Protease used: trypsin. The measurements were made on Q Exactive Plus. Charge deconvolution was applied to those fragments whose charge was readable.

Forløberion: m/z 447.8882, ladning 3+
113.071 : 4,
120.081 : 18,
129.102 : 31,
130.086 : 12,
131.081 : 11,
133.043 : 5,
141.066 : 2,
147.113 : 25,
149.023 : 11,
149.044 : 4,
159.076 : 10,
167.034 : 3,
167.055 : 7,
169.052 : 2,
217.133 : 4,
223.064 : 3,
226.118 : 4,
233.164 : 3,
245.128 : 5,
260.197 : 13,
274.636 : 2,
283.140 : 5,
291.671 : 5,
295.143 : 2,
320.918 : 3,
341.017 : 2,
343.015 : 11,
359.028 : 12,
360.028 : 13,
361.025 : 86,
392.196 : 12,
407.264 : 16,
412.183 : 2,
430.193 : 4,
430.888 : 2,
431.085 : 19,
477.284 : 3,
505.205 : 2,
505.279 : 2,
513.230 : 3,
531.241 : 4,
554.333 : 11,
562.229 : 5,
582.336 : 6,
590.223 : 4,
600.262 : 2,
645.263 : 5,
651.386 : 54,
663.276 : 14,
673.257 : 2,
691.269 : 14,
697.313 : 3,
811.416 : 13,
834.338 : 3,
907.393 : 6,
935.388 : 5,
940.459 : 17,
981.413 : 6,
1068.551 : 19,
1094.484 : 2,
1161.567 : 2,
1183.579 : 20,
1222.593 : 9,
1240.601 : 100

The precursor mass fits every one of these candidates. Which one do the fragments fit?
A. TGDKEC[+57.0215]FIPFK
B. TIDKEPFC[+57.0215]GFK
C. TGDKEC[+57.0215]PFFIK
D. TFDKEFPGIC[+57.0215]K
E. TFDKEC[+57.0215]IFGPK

Final answer: C, TGDKEC[+57.0215]PFFIK. Matches among the b and y ions: 10 for A, 2 for B, 14 for C, 2 for D and 2 for E.

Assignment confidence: 0.99
Fragment ions: imm F (120.08) | y1-H2O (129.10) | y1-NH3 (130.09) | a2 (131.08) | imm C(cam) (133.04) | b2-H2O (141.07) | y1 (147.11) | b2 (159.08) | PF-CO internal (217.13) | PF internal (245.13) | y2 (260.20) | FF internal (295.14) | PFF internal (392.20) | y3 (407.26) | GDKE internal (430.19) | PFFI internal (505.28) | b5-H2O (513.23) | b5 (531.24) | y4 (554.33) | y5 (651.39) | a6 (663.28) | b6-H2O (673.26) | b6 (691.27) | y6 (811.42) | a8 (907.39) | b8 (935.39) | y7 (940.46) | y8 (1068.55) | y9 (1183.58) | y10-H2O (1222.59) | y10 (1240.60)